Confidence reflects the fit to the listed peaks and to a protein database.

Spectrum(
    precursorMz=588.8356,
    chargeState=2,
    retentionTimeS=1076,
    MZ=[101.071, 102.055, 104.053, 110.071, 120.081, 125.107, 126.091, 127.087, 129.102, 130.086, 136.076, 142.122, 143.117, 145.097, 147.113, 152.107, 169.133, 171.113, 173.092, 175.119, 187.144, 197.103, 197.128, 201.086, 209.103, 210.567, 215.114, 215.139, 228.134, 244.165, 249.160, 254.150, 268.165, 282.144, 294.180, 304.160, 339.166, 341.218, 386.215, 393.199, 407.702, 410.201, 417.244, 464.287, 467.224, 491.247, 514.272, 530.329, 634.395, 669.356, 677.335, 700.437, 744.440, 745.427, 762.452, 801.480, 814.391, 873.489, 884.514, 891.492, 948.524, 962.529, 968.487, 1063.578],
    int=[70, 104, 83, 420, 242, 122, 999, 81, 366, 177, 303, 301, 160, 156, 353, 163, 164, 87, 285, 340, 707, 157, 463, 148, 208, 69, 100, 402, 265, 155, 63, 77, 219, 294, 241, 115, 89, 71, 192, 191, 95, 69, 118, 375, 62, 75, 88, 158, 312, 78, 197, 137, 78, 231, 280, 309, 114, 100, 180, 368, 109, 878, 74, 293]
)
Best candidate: LTAEQK[Acetyl]GLFK
Chance of being right: 0.99
Modified residues: acetylation on K6 | Bonds covered: 8 of 9 | Protein's organism: Streptomyces coelicolor | Order not fixed by the main ion series: G7-L8
Fragment assignments:
101.071: Imm-Q
102.055: Imm-E
120.081: Imm-F
126.091: Imm-K(ac)-NH3
129.102: y1-H2O
130.086: y1-NH3
143.117: Imm-K(ac)
145.097: int(TA-CO)
147.113: y1
171.113: int(GL)
173.092: int(TA)
187.144: a2
197.128: b2-H2O
201.086: int(AE)
215.139: b2
228.134: int(K[Acetyl]G)
268.165: b3-H2O
294.180: y2
341.218: int(K[Acetyl]GL)
464.287: y4
634.395: y5
745.427: y6-NH3
762.452: y6
873.489: y7-H2O
891.492: y7
962.529: y8
1063.578: y9

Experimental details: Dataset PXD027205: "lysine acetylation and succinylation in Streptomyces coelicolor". Sampled organism(s): Streptomyces coelicolor. Recorded for this sample: strain: M145; material: mycelium cells; medium: TSB with 50 mM glucose; time: log phase, 2 days. Digested with trypsin. Fragment spectra were generated by HCD and measured on Q Exactive HF-X.